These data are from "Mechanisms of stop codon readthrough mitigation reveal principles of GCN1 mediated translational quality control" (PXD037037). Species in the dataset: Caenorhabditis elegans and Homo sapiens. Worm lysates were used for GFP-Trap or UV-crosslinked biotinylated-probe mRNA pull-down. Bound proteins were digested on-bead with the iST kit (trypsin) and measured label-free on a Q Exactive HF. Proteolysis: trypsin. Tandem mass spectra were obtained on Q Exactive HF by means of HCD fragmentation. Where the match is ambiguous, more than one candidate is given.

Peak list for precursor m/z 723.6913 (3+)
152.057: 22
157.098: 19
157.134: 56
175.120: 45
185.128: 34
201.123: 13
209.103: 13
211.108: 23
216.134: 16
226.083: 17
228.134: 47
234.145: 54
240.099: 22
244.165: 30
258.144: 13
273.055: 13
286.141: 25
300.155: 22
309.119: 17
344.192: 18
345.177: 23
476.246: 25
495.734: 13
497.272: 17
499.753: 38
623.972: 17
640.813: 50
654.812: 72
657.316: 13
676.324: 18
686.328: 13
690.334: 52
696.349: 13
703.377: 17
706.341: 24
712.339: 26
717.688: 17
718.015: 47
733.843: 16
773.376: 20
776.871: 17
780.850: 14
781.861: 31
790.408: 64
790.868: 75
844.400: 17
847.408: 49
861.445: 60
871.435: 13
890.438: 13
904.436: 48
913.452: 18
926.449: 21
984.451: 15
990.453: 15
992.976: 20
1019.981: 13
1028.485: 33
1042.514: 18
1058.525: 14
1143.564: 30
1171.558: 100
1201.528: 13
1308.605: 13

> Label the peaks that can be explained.
y2 at 234.145 | y4 at 476.246 | y6 at 703.377 | y7 at 790.408 | y8 at 861.445 | y9^2+ at 499.753 | y16^3+ at 623.972 | y17^2+ at 992.976 | y18^2+ at 1028.485 | b2 at 185.128 | b3 at 300.155 | b9 at 1042.514 | b10 at 1171.558 | b11 at 1308.605 | b11^2+ at 654.812 | b12^2+ at 690.334 | b13^2+ at 733.843 | b14^2+ at 790.868 | b15^2+ at 847.408 | b16^2+ at 904.436 | y2-18 at 216.134 | y3-18 at 344.192 | y3-17 at 345.177 | y7-17 at 773.376 | y8-17 at 844.400 | y16-18^2+ at 926.449 | y17-17^2+ at 984.451 | y18-17^2+ at 1019.981 | b14-18^2+ at 781.861 | a2 at 157.134 | a10 at 1143.564 | p-18^3+ at 717.688 | p-17^3+ at 718.015 | internal HA at 209.103 | internal NL at 228.134

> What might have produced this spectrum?
LADELRSEQEHASNLNQSK
Estimated probability: 99%